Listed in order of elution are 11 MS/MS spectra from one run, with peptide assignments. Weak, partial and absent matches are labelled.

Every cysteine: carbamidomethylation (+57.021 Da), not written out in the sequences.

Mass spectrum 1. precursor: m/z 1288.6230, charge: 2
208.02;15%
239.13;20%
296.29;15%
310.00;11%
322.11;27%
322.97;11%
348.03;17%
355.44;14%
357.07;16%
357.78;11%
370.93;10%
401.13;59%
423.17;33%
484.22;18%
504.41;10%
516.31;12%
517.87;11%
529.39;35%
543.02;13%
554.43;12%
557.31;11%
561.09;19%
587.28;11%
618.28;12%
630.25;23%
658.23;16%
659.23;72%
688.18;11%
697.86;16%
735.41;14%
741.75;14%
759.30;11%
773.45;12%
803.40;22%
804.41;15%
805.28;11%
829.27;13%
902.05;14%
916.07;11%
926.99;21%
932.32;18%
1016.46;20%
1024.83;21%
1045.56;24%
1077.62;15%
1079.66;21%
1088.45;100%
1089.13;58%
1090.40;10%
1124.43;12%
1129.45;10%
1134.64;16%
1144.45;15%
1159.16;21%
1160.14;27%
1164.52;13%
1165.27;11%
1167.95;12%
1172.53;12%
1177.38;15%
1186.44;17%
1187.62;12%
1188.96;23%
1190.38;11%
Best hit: IAHTHQDLQDEEKEQDEKPVVS selected as M+1
Estimated probability: 85%
Other contenders: IAHTHQDLQ(deam)DEEKEQDEKPVVS (10%)
The extra dalton could be deamidation or an isotope peak.
Mods: none | Bond coverage: 8 of 21 | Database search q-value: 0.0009
Matched peaks for the first candidate: 1088.45 b18^2, 401.13 y4, 529.39 y5, 423.17 b4, 322.11 b3, 803.40 b7, 1016.46 a9, 658.23 y6, 804.41 b7 isotope, 773.45 y7, 688.18 b6

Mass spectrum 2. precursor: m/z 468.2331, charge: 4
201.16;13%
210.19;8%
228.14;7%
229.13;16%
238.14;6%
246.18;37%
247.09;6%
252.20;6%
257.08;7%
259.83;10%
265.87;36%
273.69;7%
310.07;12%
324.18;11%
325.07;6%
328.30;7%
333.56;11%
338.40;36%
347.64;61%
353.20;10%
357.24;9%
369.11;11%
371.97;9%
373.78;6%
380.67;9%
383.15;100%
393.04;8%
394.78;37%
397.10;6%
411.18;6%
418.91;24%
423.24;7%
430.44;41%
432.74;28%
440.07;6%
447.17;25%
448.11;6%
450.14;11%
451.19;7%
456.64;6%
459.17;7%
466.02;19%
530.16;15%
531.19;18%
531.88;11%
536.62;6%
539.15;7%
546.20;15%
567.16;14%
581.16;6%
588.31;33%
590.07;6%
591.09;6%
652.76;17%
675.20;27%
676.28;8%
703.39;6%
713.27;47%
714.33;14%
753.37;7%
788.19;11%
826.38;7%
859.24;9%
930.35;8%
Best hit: unidentified

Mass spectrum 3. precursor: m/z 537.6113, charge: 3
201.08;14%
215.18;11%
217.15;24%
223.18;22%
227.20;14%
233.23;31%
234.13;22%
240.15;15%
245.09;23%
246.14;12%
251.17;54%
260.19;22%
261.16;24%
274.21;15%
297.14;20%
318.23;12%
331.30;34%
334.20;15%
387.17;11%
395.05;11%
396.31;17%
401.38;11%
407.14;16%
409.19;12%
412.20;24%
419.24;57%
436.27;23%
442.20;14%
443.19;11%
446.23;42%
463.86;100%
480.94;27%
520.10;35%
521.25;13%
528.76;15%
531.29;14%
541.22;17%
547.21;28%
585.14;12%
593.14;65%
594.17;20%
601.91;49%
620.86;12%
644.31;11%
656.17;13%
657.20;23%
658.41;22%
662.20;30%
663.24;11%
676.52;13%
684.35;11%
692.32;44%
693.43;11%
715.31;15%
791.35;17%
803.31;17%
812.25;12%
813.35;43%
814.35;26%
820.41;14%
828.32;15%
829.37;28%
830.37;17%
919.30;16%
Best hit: HLPAQDEQVFN(deam)AIK
Estimated probability: 98%
Mods: deamidation on N11 | Error: +1.3 ppm | Bond coverage: 10 of 13 | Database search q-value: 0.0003
Matched peaks: 593.14 y5, 419.24 b4, 251.17 b2, 692.32 y6, 446.23 y4, 331.30 y3, 662.20 b6, 547.21 b5, 223.18 a2, 260.19 y2, 594.17 y5 isotope, 791.35 b7, 396.31 b7^2, 919.30 b8, 274.21 b5^2, 820.41 y7, 676.52 b12^2, 693.43 y6 isotope, 644.31 b6-H2O, 663.24 b6 isotope

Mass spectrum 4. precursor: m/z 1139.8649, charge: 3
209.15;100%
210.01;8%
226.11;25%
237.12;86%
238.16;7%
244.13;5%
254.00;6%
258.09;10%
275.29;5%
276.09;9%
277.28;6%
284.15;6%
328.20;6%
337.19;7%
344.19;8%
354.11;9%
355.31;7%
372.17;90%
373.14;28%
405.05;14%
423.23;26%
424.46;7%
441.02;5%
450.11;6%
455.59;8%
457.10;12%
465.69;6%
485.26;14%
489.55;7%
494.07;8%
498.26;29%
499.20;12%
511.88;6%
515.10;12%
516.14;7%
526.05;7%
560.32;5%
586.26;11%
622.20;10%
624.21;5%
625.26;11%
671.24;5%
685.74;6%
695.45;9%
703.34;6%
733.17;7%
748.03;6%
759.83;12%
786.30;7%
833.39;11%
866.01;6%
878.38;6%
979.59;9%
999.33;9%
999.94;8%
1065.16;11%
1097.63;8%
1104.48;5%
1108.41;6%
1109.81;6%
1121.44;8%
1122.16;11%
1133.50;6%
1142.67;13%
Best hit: HVWAGAGSVNESGHEFM(ox)ANMPTEEVFTLPQK selected as M+1
Estimated probability: 60%
Other contenders: HVWAGAGSVNESGHEFMANM(ox)PTEEVFTLPQK selected as M+1 (35%)
The peaks do not settle the modification site.
Matched peaks for the first candidate: 209.15 a2, 372.17 y3, 237.12 b2, 373.14 y3 isotope, 423.23 b3, 405.05 b3-H2O, 485.26 y4, 759.83 b15^2, 1065.16 b20^2, 833.39 b16^2, 586.26 y5, 622.20 b6, 258.09 y2-NH3, 979.59 b10, 276.09 b5^2, 695.45 b14^2, 354.11 y3-H2O, 999.33 b19^2, 494.07 b4, 1108.41 b11, 275.29 y2

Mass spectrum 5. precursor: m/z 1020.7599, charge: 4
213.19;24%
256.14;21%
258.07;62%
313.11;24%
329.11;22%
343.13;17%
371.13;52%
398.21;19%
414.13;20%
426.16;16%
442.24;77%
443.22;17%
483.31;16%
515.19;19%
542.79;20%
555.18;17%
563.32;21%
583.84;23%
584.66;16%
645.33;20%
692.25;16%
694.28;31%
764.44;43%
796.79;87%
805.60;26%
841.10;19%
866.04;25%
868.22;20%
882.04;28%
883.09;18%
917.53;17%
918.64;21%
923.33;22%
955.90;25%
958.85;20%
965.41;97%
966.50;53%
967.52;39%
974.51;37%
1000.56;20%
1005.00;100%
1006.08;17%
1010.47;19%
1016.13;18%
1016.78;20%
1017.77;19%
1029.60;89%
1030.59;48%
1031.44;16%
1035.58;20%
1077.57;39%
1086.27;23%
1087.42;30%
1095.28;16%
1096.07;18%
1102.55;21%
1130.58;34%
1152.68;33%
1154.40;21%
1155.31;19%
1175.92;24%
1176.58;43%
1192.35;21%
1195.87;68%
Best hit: ADALAIHEECVREDAFNQTFAVPSAGIHPGMVPLLM(ox)R selected as M+1
Estimated probability: 75%
Other contenders: ADALAIHEECVREDAFNQTFAVPSAGIHPGM(ox)VPLLMR selected as M+1 (10%); anything else (15%)
The peaks do not settle the modification site.
Matched peaks for the first candidate: 1029.60 y9, 442.24 b5, 258.07 b3, 371.13 b4, 1030.59 y9 isotope, 805.60 b14^2, 583.84 y10^2, 1086.27 b19^2, 1035.58 b18^2, 645.33 y5, 841.10 b15^2, 1016.13 parent-H2O^4, 555.18 b6, 443.22 b5 isotope, 692.25 b7

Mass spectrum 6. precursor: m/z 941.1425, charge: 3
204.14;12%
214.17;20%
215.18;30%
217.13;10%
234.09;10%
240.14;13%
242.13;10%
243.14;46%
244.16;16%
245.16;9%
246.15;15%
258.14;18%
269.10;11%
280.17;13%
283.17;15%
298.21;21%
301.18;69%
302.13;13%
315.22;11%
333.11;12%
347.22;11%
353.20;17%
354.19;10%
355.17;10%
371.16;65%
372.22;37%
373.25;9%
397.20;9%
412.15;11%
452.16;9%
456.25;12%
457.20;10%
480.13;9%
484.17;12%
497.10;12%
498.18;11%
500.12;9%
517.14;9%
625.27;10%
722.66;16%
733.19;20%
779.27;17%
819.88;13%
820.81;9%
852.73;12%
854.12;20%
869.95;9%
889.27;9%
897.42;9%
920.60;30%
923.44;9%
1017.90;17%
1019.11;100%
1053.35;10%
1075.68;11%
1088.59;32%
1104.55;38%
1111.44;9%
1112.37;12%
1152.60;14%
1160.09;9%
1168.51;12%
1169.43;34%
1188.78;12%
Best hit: MNSLSLPHRYPFLFIDGVTDSEPGK selected as M+1
Estimated probability: 90%
Mods: none | Bond coverage: 11 of 24 | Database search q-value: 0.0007
Matched peaks: 301.18 y3, 733.19 y7, 779.27 b13^2, 722.66 b12^2, 246.15 b2, 283.17 y3-H2O, 1152.60 b20^2, 333.11 b3, 852.73 b14^2, 204.14 y2, 412.15 y4-H2O, 897.42 y24^3, 889.27 y9, 517.14 y5

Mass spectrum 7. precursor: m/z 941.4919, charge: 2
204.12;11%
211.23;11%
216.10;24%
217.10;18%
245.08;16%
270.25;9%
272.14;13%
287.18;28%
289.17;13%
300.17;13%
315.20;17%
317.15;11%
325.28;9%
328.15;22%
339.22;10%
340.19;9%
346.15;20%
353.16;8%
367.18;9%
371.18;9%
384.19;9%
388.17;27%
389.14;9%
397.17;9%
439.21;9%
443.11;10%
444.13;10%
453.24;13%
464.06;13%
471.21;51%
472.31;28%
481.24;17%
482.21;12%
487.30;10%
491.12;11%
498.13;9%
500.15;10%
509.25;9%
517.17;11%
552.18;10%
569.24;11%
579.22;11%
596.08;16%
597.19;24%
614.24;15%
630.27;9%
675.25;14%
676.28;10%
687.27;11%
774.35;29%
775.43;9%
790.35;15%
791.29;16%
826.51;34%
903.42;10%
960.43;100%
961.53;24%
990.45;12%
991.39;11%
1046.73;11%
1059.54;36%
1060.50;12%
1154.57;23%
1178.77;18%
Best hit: MLTYIGNVTVN(deam)GFPGIGK
Estimated probability: 95%
Mods: deamidation on N11 | Error: -0.7 ppm | Bond coverage: 9 of 17 | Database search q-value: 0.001
Matched peaks: 471.21 y5, 328.15 b3-H2O, 346.15 b3, 481.24 a4, 245.08 b2, 790.35 y8, 675.25 y7, 300.17 y3-NH3, 453.24 y5-H2O, 990.45 y10, 491.12 b4-H2O, 204.12 y2, 317.15 y3, 509.25 b4

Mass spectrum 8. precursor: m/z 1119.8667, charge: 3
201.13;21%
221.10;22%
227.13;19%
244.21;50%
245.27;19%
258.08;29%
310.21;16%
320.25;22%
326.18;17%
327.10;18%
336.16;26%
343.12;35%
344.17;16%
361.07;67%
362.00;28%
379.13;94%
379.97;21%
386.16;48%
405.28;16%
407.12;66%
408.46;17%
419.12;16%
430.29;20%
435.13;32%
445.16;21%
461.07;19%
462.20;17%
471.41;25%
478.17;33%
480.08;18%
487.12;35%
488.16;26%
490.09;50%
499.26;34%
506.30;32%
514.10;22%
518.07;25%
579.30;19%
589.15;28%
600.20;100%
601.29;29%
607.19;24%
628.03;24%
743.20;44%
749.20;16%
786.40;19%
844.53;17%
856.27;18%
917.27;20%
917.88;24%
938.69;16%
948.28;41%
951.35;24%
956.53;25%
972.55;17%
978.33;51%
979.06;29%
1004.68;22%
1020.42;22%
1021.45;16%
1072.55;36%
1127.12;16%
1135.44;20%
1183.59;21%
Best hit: ADGYVTPCQLEDLPLGHILEDSM(ox)ADIGSPAR selected as M+1
Estimated probability: 90%
Mods: oxidation on M23 | Bond coverage: 12 of 30 | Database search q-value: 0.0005
Matched peaks: 600.20 y6, 407.12 b4, 244.21 b3 or y5^2, 948.28 y18^2, 343.12 y3, 487.12 y5, 506.30 b5, 601.29 y6 isotope, 589.15 b6-H2O, 951.35 y26^3, 607.19 b6, 1004.68 y19^2, 1020.42 y10, 1135.44 y11, 430.29 y4, 786.40 y8, 326.18 y3-NH3, 1021.45 y10 isotope

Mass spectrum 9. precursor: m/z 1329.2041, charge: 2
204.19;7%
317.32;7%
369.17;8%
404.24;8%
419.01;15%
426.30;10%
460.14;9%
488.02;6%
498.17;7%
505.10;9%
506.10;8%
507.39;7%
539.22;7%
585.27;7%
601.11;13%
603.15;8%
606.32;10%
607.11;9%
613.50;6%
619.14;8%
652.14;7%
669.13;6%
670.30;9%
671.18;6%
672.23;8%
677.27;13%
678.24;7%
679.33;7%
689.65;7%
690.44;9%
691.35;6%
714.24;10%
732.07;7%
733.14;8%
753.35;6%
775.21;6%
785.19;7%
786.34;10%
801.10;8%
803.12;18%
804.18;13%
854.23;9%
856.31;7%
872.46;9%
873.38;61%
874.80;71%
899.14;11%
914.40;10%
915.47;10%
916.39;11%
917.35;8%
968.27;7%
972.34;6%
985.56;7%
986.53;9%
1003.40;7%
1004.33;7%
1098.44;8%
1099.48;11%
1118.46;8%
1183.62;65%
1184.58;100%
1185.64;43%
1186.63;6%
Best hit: ALN(deam)GMDSLLSIVQMPGGVPVATTSIGK
Estimated probability: 90%
Mods: deamidation on N3 | Error: +4.5 ppm | Bond coverage: 11 of 26 | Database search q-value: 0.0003
Matched peaks: 1183.62 y13, 873.38 y9, 677.27 y7, 1099.48 b11-NH3, 916.39 b9, 606.32 y6, 786.34 b8-NH3, 505.10 y5, 460.14 a5, 672.23 b7-H2O, 1098.44 b11-H2O, 603.15 b6, 404.24 y4, 678.24 y7 isotope, 1003.40 b10, 785.19 b8-H2O, 856.31 y9-NH3, 585.27 b6-H2O, 204.19 y2, 775.21 a8, 488.02 b5

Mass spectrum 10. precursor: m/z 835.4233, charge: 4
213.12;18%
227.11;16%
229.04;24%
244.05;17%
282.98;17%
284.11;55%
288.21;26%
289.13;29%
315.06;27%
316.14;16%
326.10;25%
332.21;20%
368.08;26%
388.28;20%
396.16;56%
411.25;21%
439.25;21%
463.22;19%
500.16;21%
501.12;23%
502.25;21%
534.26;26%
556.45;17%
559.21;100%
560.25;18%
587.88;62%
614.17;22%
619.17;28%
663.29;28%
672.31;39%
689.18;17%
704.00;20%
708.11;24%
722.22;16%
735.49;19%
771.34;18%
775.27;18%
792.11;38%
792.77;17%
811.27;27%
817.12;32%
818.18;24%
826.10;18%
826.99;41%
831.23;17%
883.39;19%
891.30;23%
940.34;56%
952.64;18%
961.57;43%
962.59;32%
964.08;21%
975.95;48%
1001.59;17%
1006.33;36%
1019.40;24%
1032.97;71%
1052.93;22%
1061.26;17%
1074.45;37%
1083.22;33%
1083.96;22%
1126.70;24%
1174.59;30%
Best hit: NEGFK(but)ELLNTLADHLLANTPADVEEAMGQK
Estimated probability: 40%
Other contenders: anything else (60%)
Matched peaks: 1032.97 b18^2 or y28^3, 587.88 y11^2, 940.34 b16^2, 284.11 b3-NH3, 975.95 b17^2, 826.99 b14^2, 792.11 y7, 1006.33 y9, 1083.22 b19^2, 817.12 b22^3, 1174.59 y11, 663.29 y6, 534.26 y5, 891.30 y8, 332.21 y3, 388.28 b6^2, 463.22 y4, 883.39 b15^2, 775.27 b6 or y7-NH3, 831.23 parent-H2O^4, 1001.59 b8, 244.05 b2, 227.11 b2-NH3

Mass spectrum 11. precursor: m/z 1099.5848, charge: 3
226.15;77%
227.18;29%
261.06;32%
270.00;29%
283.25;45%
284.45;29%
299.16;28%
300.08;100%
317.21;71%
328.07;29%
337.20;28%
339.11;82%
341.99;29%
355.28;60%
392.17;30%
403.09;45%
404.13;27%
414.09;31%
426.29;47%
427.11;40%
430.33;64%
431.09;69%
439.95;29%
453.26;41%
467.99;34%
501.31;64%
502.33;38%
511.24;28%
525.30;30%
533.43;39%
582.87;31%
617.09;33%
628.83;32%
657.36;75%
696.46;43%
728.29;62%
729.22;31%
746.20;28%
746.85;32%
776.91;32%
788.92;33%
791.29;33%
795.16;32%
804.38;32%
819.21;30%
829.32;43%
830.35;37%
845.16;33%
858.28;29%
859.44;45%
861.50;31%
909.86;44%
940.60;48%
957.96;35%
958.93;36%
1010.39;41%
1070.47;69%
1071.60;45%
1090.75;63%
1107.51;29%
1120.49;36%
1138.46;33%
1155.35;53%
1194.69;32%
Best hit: GNQMPDDVNALSPQIIIGAQYIQTAGVALGLK selected as M+1
Estimated probability: 60%
Other contenders: GNQMPDDVNALSPQ(deam)IIIGAQYIQTAGVALGLK (10%); GNQMPDDVNALSPQIIIGAQ(deam)YIQTAGVALGLK (5%); GNQMPDDVNALSPQIIIGAQ(deam)YIQTAGVALGIK (5%); anything else (20%)
Matched peaks for the first candidate: 300.08 b3, 657.36 y7, 317.21 y3, 1070.47 y11, 431.09 b4, 430.33 y4, 501.31 y5, 728.29 y8, 1155.35 b11, 1071.60 y11 isotope, 829.32 y9, 729.22 y8 isotope, 858.28 y17^2, 299.16 y3-H2O, 511.24 b5-NH3

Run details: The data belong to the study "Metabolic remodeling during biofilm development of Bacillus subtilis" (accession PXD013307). Organism: Bacillus subtilis subsp. subtilis NCIB 3610 = ATCC 6051 = DSM 10. The sample: strain: NCIB 3610; material: pellicle biofilm cells; time: 28 h. Digested with trypsin. Fragmentation type: HCD. The fragment scans are low resolution (about ±0.5 m/z).